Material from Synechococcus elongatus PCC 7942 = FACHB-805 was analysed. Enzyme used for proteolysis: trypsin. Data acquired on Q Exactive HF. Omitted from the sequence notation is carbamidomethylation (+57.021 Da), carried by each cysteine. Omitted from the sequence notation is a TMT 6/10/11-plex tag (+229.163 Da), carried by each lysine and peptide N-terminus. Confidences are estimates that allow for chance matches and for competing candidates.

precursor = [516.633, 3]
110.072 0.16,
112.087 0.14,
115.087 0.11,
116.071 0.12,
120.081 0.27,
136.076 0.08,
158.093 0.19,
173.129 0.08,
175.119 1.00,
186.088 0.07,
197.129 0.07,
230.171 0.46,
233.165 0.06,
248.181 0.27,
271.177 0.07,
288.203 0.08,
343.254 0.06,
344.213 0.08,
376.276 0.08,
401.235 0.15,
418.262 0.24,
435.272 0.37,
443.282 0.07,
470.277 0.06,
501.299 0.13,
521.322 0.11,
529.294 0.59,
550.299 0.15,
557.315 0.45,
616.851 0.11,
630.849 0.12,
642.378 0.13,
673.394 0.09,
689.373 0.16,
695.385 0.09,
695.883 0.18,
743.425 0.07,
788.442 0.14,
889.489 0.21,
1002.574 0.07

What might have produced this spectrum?
NGQITVRDFIR 0.99

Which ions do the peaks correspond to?
175.119: y1
288.203: y2
435.272: y3
550.299: y4
344.213: b1
401.235: b2
529.294: b3
642.378: b4
743.425: b5
557.315: b8++
630.849: b9++
158.093: y1-NH3
271.177: y2-NH3
689.373: y5-NH3
788.442: y6-NH3
889.489: y7-NH3
1002.574: y8-NH3
501.299: a3
186.088: internal GQ
112.087: Imm-R-NH3
120.081: Imm-F
230.171: intact tag

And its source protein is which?
Phycobilisome rod-core linker polypeptide (Synpcc7942_2030, Q31LK9), residues 72 to 82.